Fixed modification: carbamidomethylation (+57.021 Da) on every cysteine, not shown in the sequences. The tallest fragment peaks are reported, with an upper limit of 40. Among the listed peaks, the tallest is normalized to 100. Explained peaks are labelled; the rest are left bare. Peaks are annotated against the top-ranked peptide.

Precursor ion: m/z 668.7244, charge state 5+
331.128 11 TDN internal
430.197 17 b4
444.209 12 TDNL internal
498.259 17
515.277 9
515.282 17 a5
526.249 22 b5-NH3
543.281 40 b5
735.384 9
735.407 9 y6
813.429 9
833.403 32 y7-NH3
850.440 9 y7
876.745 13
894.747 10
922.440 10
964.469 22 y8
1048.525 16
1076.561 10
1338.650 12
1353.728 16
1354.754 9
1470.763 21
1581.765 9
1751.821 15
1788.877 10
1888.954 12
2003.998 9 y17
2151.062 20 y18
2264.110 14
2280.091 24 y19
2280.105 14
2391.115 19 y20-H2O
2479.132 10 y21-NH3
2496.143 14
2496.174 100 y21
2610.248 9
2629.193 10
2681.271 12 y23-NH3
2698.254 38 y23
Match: VTDNLVAMSEEFNHGIKDFDLNDDTMLKK
Confidence: 0.90
Chemical formula: C144H227N37O50S2
Precursor error: +1.7 ppm
Intensity explained: 61%
Bond coverage: 10 of 28
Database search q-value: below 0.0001
From protein: DUF47 domain-containing protein (D1631_14760, A0A3M7LBC6)
Neutral mass: 3338.586 Da

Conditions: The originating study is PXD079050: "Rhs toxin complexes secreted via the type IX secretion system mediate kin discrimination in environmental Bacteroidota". Sample: Chryseobacterium nematophagum. Sample conditions: material: culture supernatant (secreted proteins); time: overnight culture; extract: TCA precipitation. The digestion used trypsin. Mass spectrometer: timsTOF HT.